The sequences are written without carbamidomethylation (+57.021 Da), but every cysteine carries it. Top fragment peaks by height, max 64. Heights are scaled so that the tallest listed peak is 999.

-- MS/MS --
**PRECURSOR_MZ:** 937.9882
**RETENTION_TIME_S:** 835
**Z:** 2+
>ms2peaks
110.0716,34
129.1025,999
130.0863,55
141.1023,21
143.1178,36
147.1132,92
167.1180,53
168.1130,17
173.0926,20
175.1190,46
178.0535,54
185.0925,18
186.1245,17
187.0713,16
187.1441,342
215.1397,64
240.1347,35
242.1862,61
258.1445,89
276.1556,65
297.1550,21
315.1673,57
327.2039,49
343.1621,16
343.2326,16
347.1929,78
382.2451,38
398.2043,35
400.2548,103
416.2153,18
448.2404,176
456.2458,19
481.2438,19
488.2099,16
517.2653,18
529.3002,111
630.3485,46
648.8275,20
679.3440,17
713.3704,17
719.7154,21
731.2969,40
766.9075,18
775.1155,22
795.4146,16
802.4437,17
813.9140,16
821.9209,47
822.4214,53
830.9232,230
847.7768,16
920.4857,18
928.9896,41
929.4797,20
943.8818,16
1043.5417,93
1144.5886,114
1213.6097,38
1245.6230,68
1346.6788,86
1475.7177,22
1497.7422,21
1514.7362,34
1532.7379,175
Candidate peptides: {"TLKGETTTKAVD[Dehydrated]AETAEK": "45%", "TLKGETTTKAVDAE[Dehydrated]TAEK": "40%"}
Protein: Immunoglobulin G-binding protein G (spg, P06654) | Protein positions: 307-324 | Taxon: Streptococcus sp. | Precursor neutral mass: 1873.962 Da
Identified fragments, assuming the first: 129.10 [y1-H2O] | 130.09 [y1-NH3] | 147.11 [y1] | 173.09 [int(TA)] | 186.12 [int(KG)] | 187.07 [int(GE)] | 187.14 [a2] | 215.14 [b2] | 242.19 [int(LK)] | 258.14 [y2-H2O] | 276.16 [y2] | 297.16 [int(KGE-H2O)] | 315.17 [int(KGE)] | 343.23 [b3] | 347.19 [y3] | 382.25 [b4-H2O] | 400.25 [b4] | 416.22 [int(KGET)] | 448.24 [y4] | 529.30 [b5] | 630.35 [b6] | 713.37 [b7-H2O] | 821.92 [y16-H2O²⁺] | 822.42 [y16-NH3²⁺] | 830.92 [y16²⁺] | 928.99 [parent-H2O²⁺] | 929.48 [parent-NH3²⁺] | 1043.54 [y10] | 1144.59 [y11] | 1245.62 [y12] | 1346.68 [y13] | 1475.72 [y14] | 1514.74 [y15-H2O] | 1532.74 [y15]

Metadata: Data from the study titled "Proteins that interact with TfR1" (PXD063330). The analysed material came from Homo sapiens. Sample details: material: cell lysate immunoprecipitate; genotype: stable Flag-TfR1 expression; treatment: anti-Flag pull-down (bait Flag-TfR1); extract: anti-Flag immunoprecipitation, gel-excised tryptic digest. Proteins were cut into peptides with trypsin. Mass spectrometer: Q Exactive. Fragmentation method: HCD.